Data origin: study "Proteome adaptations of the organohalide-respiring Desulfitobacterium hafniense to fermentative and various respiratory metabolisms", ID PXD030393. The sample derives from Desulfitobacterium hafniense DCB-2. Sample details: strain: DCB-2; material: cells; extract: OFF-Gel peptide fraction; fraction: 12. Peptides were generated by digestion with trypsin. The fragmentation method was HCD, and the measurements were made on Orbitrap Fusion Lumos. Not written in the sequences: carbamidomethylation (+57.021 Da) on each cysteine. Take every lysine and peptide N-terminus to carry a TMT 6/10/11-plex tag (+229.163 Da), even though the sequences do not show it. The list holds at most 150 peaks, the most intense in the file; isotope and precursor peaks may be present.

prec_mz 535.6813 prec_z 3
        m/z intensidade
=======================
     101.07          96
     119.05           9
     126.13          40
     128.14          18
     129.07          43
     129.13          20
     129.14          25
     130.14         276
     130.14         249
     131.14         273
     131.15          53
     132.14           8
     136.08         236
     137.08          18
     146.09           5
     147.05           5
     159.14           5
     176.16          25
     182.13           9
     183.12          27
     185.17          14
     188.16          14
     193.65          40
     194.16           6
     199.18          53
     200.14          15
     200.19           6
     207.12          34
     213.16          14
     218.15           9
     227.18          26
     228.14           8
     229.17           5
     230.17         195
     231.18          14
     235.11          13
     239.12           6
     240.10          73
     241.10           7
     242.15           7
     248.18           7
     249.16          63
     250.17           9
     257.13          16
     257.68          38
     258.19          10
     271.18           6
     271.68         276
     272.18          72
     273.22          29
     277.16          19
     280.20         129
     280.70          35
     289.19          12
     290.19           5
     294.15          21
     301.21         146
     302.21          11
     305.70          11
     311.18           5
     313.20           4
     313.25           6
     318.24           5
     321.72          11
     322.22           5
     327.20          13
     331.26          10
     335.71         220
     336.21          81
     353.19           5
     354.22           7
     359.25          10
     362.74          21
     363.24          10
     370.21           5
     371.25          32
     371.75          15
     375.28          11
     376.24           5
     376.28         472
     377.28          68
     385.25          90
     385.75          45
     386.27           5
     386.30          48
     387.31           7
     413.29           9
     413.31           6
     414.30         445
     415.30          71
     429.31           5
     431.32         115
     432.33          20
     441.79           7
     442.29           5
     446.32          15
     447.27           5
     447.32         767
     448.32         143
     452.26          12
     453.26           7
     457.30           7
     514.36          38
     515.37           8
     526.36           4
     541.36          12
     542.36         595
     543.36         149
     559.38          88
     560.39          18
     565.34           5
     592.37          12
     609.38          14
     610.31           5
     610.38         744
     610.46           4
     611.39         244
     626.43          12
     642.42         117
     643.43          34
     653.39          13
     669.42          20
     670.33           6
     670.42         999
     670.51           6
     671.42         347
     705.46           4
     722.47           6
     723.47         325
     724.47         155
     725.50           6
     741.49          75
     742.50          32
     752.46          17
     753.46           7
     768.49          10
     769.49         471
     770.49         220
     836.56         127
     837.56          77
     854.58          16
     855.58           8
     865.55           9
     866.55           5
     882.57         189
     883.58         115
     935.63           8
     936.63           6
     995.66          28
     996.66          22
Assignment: AIQQVLLYAK
Assignment confidence: almost certain
Mods: only the fixed ones
Calculated mass: 1604.0067 Da
Error: +9.6 ppm
Intensity explained: 83%
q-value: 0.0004
Organism: Desulfitobacterium hafniense
Neutral mass: 1604.022 Da
Fragment ions: 376.28: y1 | 447.32: y2 | 610.38: y3 | 305.70: y3^2 | 723.47: y4 | 836.56: y5 | 935.63: y6 | 301.21: b1 | 414.30: b2 | 542.36: b3 | 670.42: b4 | 769.49: b5 | 882.57: b6 | 995.66: b7 | 359.25: y1-NH3 | 429.31: y2-H2O | 592.37: y3-H2O | 705.46: y4-H2O | 653.39: b4-NH3 | 752.46: b5-NH3 | 865.55: b6-NH3 | 273.22: a1 | 386.30: a2 | 514.36: a3 | 642.42: a4 | 741.49: a5 | 854.58: a6 | 185.17: int. VL-CO | 199.18: int. LL-CO | 200.14: int. QV-CO | 207.12: int. YA-CO | 213.16: int. VL | 227.18: int. LL | 228.14: int. QV | 235.11: int. YA | 242.15: int. IQ | 249.16: int. LY-CO | 257.13: int. QQ | 277.16: int. LY | 370.21: int. IQQ | 101.07: immonium Q | 136.08: immonium Y | 230.17: intact tag | 126.13: reporter | 128.14: reporter | 129.13: reporter | 129.14: reporter | 130.14: reporter | 130.14: reporter | 131.14: reporter | 131.15: reporter | 132.14: reporter isotope | 137.08: immonium Y isotope | 200.19: int. LL-CO isotope | 231.18: intact tag isotope | 250.17: int. LY-CO isotope | 302.21: b1 isotope | 377.28: y1 isotope | 387.31: a2 isotope | 415.30: b2 isotope | 448.32: y2 isotope | 515.37: a3 isotope | 543.36: b3 isotope | 611.39: y3 isotope | 643.43: a4 isotope | 671.42: b4 isotope | 724.47: y4 isotope | 742.50: a5 isotope | 753.46: b5-NH3 isotope | 770.49: b5 isotope | 837.56: y5 isotope | 855.58: a6 isotope | 866.55: b6-NH3 isotope | 883.58: b6 isotope | 936.63: y6 isotope | 996.66: b7 isotope